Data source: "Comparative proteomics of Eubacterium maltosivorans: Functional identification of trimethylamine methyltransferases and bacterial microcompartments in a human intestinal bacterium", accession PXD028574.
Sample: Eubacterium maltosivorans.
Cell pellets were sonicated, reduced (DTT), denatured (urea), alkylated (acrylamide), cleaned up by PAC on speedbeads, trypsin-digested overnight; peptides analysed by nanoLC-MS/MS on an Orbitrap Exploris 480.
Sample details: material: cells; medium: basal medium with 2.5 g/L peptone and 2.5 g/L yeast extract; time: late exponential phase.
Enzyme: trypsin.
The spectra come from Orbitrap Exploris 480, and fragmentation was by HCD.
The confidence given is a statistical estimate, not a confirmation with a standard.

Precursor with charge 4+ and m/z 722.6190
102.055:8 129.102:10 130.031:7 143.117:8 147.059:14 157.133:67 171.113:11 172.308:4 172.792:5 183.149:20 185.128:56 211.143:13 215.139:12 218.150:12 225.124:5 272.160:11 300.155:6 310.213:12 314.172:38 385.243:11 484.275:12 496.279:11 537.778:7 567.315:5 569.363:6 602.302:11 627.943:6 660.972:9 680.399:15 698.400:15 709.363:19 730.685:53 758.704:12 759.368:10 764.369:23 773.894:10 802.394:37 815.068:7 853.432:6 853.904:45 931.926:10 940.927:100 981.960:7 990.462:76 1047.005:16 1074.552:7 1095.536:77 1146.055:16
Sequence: ALELGLTPIVC[+71.0371]CGETLEEREGGKAEAK, fairly high, 90%
Chemical formula: C122H207N33O43S2; Theoretical neutral mass: 2886.4467 Da; Precursor mass error: +0.1 ppm; Cleavages seen: 15 of 26; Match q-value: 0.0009; From protein: Triosephosphate isomerase (tpiA, A0A4P9CB37); Location: 116-142; Precursor neutral mass: 2886.447 Da; Residues whose order the peaks leave open: A1-L2, L4-G5, T15-L16, E18-E25, A26-K27
Fragment ions:
y17(2+): 940.927
y20(2+): 1095.536
y18(2+): 990.462
a2: 157.133
b2: 185.128
y20(3+): 730.685
y16(2+): 853.904
b3: 314.172
y15(2+): 802.394
y21(3+): 764.369
PI-CO internal: 183.149
y13(2+): 709.363
y21(2+): 1146.055
y19(2+): 1047.005
b7-H2O: 680.399
b7: 698.400
PI internal: 211.143
LT internal: 215.139
PIV internal: 310.213
y2: 218.150
b5: 484.275
y11(2+): 602.302
LG internal: 171.113
LGLT internal: 385.243
GLT internal: 272.160
y17-H2O(2+): 931.926
y1-H2O: 129.102
y14(2+): 773.894
LG-CO internal: 143.117
imm E: 102.055
y18-NH3(2+): 981.960
y10: 1074.552
y10(2+): 537.778
ELG internal: 300.155